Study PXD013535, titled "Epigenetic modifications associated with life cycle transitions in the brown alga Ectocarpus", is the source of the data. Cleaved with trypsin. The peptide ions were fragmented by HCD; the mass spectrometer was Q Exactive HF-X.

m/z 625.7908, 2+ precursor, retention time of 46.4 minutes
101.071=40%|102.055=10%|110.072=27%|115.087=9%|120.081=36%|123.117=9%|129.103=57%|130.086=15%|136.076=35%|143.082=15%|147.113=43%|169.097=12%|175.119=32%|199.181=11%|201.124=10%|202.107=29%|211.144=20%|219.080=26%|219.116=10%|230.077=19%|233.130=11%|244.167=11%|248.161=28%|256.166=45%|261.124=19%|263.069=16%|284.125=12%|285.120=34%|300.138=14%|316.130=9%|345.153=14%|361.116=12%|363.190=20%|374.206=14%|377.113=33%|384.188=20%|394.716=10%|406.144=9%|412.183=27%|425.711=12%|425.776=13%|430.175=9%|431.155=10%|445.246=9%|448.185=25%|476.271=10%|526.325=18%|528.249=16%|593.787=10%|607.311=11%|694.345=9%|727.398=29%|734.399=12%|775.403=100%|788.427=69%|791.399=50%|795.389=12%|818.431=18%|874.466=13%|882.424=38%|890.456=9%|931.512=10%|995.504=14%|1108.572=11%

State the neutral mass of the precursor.
Computed: 1249.567 Da. Method: (m/z − 1.00728) × 2.

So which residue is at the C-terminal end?
That is lysine (K).

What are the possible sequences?
1. GGN[+0.9840]M[+15.9949]VPAMIDTK: good
2. GGN[+0.9840]MVPAM[+15.9949]IDTK: speculative
The site of the modification is ambiguous.

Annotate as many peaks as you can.
y1-H2O (129.10); y1-NH3 (130.09); y1 (147.11); b3 (230.08); y2 (248.16); PAM internal (300.14); y3 (363.19); b4 (377.11); b5-CH4SO (412.18); y4 (476.27); PAMID internal (528.25); y5 (607.31); y7 (775.40); y8 (874.47)

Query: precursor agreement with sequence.
The expected m/z is 625.7914, making the error -1.0 ppm.

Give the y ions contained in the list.
y1, y2, y3, y4, y5, y7 and y8.